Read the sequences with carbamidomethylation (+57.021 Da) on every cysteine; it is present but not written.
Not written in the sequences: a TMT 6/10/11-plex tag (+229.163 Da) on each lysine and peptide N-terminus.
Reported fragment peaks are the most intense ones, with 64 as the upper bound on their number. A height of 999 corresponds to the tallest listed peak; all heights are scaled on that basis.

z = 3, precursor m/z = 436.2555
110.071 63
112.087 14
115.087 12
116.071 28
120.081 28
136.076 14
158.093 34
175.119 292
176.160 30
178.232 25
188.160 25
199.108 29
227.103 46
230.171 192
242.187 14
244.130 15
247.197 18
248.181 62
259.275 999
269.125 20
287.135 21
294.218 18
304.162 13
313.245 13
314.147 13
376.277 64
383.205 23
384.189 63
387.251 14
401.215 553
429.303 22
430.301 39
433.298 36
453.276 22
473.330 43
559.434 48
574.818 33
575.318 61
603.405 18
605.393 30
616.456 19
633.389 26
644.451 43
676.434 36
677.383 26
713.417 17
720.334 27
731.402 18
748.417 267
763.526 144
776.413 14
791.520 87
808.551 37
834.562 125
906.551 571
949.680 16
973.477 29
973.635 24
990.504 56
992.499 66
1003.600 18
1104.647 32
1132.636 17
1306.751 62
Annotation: 112.087: imm. R-NH3 | 120.081: imm. F | 158.093: y1-NH3 | 175.119: y1 | 199.108: int. PE-CO | 227.103: int. PE | 230.171: tag ion | 287.135: y2-NH3 | 294.218: b1^2 | 304.162: y2 | 383.205: y3-H2O | 384.189: y3-NH3 | 401.215: y3 | 559.434: a1 | 616.456: a2 | 644.451: b2 | 720.334: y6 | 763.526: a3 | 791.520: b3 | 906.551: b4 | 1003.600: b5 | 1104.647: a6 | 1132.636: b6 | 1306.751: p
Putative peptide: KGFDPER - 99%
Mods: only the fixed ones
Molecular formula: C53[13C]8H97N13[15N]2O16
Calculated monoisotopic mass: 1305.7447 Da
Mass error: -0.0 ppm
Intensity explained: 49%
Backbone bonds with an ion: 6 of 6
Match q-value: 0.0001
Neutral mass: 1305.745 Da

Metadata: The material is from Bacillus subtilis PY79. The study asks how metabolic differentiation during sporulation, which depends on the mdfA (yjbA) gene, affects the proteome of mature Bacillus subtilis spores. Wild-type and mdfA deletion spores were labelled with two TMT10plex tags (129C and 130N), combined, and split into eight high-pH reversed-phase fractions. Sample details: strain: PY79; material: mature spores; extract: high pH reversed-phase peptide fraction; fraction: 4. The digest was prepared with trypsin. MS/MS acquired on Orbitrap Fusion.